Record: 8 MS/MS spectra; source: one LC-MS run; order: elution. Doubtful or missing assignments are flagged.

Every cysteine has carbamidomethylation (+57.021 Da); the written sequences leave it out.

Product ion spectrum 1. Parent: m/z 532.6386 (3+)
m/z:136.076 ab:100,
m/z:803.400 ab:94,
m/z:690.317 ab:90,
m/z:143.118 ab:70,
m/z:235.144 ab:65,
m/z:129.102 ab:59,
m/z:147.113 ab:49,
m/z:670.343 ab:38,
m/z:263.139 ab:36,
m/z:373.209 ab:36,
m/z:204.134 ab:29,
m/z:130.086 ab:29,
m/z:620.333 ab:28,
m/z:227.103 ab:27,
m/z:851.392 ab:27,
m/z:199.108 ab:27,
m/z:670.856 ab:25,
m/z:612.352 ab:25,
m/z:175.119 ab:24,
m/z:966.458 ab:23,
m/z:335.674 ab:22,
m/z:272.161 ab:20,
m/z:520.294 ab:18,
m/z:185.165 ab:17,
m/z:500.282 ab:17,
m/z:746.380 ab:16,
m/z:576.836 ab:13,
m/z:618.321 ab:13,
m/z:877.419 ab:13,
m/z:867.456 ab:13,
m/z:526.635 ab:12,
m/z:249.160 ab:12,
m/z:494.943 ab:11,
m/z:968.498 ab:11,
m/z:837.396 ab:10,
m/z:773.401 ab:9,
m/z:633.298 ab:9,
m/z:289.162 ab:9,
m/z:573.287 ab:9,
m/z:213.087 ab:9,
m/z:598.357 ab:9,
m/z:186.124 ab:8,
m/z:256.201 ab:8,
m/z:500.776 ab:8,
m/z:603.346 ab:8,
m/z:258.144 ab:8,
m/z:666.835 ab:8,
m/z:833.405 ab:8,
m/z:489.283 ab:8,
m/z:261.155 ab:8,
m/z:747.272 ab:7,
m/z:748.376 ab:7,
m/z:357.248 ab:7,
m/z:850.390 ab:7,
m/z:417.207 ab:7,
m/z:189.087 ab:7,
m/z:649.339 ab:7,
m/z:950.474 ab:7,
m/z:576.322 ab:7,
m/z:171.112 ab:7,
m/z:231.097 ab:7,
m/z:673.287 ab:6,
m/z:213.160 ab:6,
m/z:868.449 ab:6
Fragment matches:
147.113	y1+
373.209	y3+
620.333	y12++
670.856	y13++
494.943	y14+++
256.201	b2+
357.248	b3+
520.294	b10++
576.836	b11++
612.352	b12++
129.102	y1-H2O+
130.086	y1-NH3+
258.144	y2-H2O+
868.449	y8-H2O+
603.346	b12-H2O++
526.635	p-H2O+++
Best candidate: IK(me)TPGGK(me)EAELAPEK (prob. 35%) or something unlisted (prob. 65%)
Observed mass: 1594.894 Da

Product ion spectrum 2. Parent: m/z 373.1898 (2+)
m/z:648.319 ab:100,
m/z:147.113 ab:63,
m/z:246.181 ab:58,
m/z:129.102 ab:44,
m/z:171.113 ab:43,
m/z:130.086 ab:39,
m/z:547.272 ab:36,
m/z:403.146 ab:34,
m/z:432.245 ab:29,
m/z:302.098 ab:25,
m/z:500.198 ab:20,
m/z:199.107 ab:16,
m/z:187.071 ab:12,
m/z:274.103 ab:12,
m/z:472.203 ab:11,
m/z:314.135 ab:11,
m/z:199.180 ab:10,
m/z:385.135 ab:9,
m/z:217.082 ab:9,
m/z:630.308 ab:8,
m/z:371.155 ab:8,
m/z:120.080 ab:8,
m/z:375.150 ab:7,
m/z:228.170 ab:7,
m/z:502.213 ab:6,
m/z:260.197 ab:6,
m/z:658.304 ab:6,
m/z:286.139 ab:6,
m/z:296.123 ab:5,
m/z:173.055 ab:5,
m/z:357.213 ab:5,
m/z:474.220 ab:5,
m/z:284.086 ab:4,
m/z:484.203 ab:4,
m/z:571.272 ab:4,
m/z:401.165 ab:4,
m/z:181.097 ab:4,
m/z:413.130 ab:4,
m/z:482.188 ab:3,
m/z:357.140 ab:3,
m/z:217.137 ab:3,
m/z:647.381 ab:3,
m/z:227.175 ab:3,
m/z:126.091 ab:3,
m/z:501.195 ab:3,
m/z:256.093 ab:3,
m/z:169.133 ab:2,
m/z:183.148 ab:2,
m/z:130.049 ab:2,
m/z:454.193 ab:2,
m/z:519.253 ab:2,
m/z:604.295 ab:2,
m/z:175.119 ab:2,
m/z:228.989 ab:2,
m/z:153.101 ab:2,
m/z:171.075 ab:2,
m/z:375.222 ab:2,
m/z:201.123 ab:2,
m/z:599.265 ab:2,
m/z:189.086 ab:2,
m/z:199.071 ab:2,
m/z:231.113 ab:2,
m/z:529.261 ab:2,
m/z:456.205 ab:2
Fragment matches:
147.113	y1+
246.181	y2+
375.222	y3+
432.245	y4+
547.272	y5+
648.319	y6+
199.107	b2+
314.135	b3+
371.155	b4+
500.198	b5+
599.265	b6+
129.102	y1-H2O+
130.086	y1-NH3+
228.170	y2-H2O+
357.213	y3-H2O+
529.261	y5-H2O+
630.308	y6-H2O+
181.097	b2-H2O+
296.123	b3-H2O+
482.188	b5-H2O+
171.113	a2+
286.139	a3+
472.203	a5+
571.272	a6+
173.055	internal DG
187.071	internal GE
189.086	internal TD-CO
199.071	internal TD-H2O
217.082	internal TD
256.093	internal TDG-H2O
274.103	internal TDG
284.086	internal DGE-H2O
302.098	internal DGE
401.165	internal DGEV
403.146	internal TDGE
Best candidate: PTDGEVK (prob. 99%)
Elemental formula: C31H52N8O13; Intensity explained: 85%; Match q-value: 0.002; Observed mass: 744.365 Da; Stretches of unproven order: none

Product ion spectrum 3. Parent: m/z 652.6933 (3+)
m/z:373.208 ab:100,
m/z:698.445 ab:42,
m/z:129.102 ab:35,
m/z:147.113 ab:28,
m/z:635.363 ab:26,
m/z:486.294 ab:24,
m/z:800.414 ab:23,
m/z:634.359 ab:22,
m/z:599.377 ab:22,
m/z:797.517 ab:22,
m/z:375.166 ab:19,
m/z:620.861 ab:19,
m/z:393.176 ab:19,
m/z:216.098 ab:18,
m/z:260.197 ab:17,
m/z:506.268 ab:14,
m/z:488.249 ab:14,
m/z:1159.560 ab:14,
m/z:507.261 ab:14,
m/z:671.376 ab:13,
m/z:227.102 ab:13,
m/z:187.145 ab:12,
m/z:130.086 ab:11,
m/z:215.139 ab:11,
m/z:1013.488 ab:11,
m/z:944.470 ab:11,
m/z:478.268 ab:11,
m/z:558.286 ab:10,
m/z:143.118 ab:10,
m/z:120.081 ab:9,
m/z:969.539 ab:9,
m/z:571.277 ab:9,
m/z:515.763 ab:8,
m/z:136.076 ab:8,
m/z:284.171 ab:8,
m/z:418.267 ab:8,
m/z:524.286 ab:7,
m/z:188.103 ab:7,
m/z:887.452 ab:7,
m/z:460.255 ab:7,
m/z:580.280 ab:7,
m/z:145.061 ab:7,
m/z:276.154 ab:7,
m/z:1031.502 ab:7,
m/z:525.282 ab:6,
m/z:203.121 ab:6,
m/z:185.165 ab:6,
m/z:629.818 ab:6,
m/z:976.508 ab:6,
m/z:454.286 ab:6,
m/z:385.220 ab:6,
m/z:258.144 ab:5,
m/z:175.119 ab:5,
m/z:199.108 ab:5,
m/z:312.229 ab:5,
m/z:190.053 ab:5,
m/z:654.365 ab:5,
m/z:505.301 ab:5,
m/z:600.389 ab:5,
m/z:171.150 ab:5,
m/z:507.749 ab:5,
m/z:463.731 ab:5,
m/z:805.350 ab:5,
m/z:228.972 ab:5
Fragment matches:
147.113	y1+
276.154	y2+
373.208	y3+
486.294	y4+
599.377	y5+
698.445	y6+
797.517	y7+
216.098	b2+
558.286	b5+
671.376	b6+
800.414	b7+
887.452	b8+
944.470	b9+
1031.502	b10+
1159.560	b11+
580.280	b11++
629.818	b12++
129.102	y1-H2O+
130.086	y1-NH3+
258.144	y2-H2O+
454.286	y8-H2O++
463.731	b9-H2O++
1013.488	b10-H2O+
571.277	b11-H2O++
188.103	a2+
145.061	internal SG
199.108	internal PE-CO
227.102	internal PE
312.229	internal VVL
Best candidate: NTEK(me)ALESGSQVVLLPEK (prob. 65%) or NTE(me)KALESGSQVVLLPEK (prob. 20%)
Too few site-determining ions to place the modification firmly.
Observed mass: 1955.058 Da

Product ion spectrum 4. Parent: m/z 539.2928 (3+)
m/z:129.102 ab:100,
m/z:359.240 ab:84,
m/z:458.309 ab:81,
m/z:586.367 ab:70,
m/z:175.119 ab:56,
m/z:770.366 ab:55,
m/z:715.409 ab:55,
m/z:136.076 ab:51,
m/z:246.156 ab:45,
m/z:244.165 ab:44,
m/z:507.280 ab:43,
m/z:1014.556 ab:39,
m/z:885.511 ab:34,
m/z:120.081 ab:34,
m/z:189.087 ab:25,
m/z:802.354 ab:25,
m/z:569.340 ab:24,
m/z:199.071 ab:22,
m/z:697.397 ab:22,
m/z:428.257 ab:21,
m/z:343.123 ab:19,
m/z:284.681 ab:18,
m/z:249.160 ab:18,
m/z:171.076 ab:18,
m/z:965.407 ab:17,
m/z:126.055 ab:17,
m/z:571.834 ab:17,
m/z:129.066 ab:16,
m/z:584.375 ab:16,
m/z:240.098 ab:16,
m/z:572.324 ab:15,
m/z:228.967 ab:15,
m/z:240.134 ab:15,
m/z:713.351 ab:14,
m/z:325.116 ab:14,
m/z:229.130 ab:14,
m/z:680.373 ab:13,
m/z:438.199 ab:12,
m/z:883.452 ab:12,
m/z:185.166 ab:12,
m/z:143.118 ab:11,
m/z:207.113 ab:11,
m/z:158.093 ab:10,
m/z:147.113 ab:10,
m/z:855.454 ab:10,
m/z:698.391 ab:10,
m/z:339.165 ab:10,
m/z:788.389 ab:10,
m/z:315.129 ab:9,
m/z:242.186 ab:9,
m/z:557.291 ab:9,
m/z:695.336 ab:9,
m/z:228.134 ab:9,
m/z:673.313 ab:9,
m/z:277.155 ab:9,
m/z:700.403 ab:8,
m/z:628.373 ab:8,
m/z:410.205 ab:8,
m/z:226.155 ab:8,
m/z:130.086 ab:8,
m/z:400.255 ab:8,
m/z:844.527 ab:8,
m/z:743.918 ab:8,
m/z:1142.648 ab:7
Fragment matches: nothing assigned
Best candidate: no confident match
Observed mass: 1614.857 Da

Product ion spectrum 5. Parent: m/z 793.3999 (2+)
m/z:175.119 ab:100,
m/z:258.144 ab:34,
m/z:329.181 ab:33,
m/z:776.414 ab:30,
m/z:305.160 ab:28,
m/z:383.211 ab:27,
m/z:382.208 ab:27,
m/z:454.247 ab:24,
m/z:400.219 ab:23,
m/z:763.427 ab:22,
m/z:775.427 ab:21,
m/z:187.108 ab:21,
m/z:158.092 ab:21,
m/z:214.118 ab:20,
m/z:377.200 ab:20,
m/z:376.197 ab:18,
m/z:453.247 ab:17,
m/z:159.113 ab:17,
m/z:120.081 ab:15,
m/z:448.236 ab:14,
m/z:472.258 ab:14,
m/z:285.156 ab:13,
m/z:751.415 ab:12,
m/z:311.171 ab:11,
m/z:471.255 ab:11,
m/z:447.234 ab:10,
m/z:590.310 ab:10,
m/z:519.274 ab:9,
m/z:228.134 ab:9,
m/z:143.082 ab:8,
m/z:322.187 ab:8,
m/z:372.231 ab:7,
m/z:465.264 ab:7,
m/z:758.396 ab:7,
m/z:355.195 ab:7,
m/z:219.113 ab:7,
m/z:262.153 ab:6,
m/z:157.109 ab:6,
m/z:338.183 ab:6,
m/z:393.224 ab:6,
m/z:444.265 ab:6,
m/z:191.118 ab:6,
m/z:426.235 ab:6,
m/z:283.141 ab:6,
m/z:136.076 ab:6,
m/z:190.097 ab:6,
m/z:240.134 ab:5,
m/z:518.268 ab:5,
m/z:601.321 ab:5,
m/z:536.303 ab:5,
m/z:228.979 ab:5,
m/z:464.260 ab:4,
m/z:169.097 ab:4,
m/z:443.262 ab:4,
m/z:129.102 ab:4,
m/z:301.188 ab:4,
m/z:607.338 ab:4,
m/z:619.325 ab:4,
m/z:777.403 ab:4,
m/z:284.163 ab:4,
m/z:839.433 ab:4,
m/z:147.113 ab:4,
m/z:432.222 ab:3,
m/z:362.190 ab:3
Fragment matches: nothing assigned
Best candidate: no peptide assigned
Observed mass: 1584.785 Da

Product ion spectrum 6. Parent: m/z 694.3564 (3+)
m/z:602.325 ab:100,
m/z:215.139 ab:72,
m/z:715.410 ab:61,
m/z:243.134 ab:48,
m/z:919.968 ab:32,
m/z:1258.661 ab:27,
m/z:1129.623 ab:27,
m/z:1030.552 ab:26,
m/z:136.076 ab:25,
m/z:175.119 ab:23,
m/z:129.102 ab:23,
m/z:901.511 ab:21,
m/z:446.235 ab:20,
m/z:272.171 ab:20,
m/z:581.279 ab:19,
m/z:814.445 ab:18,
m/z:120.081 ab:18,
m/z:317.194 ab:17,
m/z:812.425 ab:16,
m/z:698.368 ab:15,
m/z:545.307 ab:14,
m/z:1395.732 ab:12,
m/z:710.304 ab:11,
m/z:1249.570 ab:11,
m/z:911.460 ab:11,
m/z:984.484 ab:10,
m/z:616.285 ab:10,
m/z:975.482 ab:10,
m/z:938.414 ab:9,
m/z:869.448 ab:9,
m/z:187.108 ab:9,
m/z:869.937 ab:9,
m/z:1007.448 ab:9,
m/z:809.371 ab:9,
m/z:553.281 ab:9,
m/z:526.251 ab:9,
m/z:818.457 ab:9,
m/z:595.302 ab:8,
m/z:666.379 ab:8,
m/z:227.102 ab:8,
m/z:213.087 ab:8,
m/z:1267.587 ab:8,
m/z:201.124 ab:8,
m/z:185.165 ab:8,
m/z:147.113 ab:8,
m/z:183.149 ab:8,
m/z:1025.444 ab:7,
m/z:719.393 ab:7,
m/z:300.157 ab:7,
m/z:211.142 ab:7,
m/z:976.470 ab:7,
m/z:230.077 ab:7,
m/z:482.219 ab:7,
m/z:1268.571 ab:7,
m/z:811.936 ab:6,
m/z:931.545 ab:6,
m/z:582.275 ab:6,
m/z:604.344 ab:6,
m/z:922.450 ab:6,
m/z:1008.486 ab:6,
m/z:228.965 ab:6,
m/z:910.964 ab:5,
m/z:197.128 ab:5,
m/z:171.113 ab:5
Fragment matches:
175.119	y1+
317.194	y3+
446.235	y4+
545.307	y5+
602.325	y6+
715.410	y7+
901.511	y9+
1030.552	y10+
1129.623	y11+
1258.661	y12+
1395.732	y13+
698.368	y13++
812.425	y15++
869.448	y16++
919.968	y17++
984.484	y18++
243.134	b2+
526.251	b9++
1267.587	b11+
910.964	y17-H2O++
911.460	y17-NH3++
975.482	y18-H2O++
1249.570	b11-H2O+
215.139	a2+
171.113	internal LG
187.108	internal SV
230.077	internal NN(deam)
300.157	internal VEA
Best candidate: IETNN(deam)LHEVESVLGVEAAR (prob. 60%) or IETN(deam)NLHEVESVLGVEAAR (prob. 40%)
Too few site-determining ions to place the modification firmly.
Observed mass: 2080.047 Da

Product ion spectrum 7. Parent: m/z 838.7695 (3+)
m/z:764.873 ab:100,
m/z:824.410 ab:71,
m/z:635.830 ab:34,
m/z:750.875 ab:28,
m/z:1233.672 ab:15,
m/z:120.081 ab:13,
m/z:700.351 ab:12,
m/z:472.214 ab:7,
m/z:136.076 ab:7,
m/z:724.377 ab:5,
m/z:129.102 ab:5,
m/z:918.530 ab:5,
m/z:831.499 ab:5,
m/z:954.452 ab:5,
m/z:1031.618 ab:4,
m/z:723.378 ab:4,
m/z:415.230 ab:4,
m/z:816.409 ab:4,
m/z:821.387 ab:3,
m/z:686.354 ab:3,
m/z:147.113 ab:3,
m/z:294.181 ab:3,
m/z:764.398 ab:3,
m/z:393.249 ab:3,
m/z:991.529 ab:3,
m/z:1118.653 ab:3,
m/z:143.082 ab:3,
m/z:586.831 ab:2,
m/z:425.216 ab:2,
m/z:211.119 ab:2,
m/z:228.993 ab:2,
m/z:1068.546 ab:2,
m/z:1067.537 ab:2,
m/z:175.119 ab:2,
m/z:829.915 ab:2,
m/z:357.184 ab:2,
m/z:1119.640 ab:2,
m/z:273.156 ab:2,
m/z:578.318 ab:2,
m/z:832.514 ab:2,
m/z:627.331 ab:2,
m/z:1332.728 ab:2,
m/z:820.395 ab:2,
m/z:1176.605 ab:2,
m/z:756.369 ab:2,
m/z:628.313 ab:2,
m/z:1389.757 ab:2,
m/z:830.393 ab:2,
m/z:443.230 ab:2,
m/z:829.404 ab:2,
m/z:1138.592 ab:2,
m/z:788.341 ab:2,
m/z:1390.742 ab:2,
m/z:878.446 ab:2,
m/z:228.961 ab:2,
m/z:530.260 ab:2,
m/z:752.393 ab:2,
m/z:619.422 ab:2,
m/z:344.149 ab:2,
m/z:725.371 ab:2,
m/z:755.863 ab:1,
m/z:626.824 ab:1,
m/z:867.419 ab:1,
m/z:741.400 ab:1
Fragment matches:
147.113	y1+
752.393	y7+
867.419	y8+
954.452	y9+
1067.537	y10+
129.102	y1-H2O+
120.081	imm(F)
136.076	imm(Y)
1068.546	y10+ isotope
Best candidate: VSKELGLYAAGQDLLSDSFSGNLK isolated at M+2 (prob. 60%) or something unlisted (prob. 40%)
Observed mass: 2513.287 Da (M+2 peak)

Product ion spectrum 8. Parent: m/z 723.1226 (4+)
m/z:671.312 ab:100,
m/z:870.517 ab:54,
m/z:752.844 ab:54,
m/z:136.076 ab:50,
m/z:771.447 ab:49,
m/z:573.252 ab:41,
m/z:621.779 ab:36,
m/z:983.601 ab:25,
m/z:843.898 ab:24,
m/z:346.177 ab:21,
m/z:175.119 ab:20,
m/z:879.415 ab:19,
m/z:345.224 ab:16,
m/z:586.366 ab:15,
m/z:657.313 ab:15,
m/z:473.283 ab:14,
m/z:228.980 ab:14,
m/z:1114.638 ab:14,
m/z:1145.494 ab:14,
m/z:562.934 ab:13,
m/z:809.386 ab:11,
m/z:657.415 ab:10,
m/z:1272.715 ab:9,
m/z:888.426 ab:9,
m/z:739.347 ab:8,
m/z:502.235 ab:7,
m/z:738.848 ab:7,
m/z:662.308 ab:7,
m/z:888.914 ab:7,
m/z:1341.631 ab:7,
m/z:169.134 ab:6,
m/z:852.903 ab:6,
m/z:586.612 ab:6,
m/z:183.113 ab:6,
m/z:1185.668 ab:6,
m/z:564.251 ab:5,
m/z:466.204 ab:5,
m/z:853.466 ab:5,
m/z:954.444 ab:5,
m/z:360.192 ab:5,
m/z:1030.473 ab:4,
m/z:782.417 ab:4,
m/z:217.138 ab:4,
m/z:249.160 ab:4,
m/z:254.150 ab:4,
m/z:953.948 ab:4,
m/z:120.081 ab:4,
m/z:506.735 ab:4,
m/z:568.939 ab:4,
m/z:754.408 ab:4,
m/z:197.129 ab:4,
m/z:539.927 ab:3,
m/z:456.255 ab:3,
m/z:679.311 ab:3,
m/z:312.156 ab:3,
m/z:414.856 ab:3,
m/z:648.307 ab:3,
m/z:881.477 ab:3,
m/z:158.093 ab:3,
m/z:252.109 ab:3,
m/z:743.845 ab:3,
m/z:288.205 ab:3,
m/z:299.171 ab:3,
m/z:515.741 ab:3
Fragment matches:
175.119	y1+
288.205	y2+
345.224	y3+
473.283	y4+
586.366	y5+
771.447	y7+
870.517	y8+
983.601	y9+
1114.638	y10+
1185.668	y11+
1272.715	y12+
252.109	b3+
564.251	b7+
466.204	b10++
158.093	y1-NH3+
456.255	y4-NH3+
299.171	internal NAL
312.156	internal DPV
120.081	imm(F)
Best candidate: GGHGSAPHETIDPVFISAMIVNALQGIR isolated at M+2 (prob. 90%)
Elemental formula: C127H203N37O38S; Intensity explained: 31%; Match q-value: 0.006; Observed mass: 2888.461 Da (M+2 peak); Stretches of unproven order: G1-H3, G4-P7, H8-T10, I11-I16, N22-A23

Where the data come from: The sample: organism: Metallosphaera javensis and Candidatus Micrarchaeota ARM-1; material: whole cells; treatment: co-culture with symbiont ARM-1. Proteolysis: trypsin. Peptides were fragmented with HCD and the spectra were recorded on Orbitrap Exploris 480.